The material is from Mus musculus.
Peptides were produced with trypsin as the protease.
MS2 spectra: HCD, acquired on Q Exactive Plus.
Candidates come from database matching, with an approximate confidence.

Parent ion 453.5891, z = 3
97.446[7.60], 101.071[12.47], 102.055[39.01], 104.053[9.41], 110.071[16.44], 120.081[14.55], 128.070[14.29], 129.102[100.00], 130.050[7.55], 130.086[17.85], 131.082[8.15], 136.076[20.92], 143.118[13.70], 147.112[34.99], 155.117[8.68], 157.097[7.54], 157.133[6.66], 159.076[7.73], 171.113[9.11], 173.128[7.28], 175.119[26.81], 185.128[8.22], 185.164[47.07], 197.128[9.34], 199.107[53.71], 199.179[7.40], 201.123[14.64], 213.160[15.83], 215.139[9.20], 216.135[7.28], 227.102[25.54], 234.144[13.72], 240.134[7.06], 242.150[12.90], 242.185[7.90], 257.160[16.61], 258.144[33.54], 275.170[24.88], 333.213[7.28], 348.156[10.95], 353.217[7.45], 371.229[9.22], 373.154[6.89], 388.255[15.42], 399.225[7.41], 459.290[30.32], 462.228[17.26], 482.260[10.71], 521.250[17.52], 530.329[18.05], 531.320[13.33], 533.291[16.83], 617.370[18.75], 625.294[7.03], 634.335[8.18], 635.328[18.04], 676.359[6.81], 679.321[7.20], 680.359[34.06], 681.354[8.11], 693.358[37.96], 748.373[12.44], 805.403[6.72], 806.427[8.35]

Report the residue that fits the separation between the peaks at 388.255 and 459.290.
Difference 71.035, in line with alanine (A) (residue mass 71.037).

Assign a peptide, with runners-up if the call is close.
LKELEESAAIQK (confidence 99%)

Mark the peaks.
101.071	immonium Q
102.055	immonium E
129.102	y_1-18
130.086	y_1-17
147.112	y_1
234.144	b_4-17^2
242.185	b_2
257.160	y_2-18
258.144	y_2-17
275.170	y_2
353.217	b_3-18
371.229	b_3
388.255	y_3
459.290	y_4
530.329	y_5

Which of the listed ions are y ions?
y1, y2, y3, y4 and y5.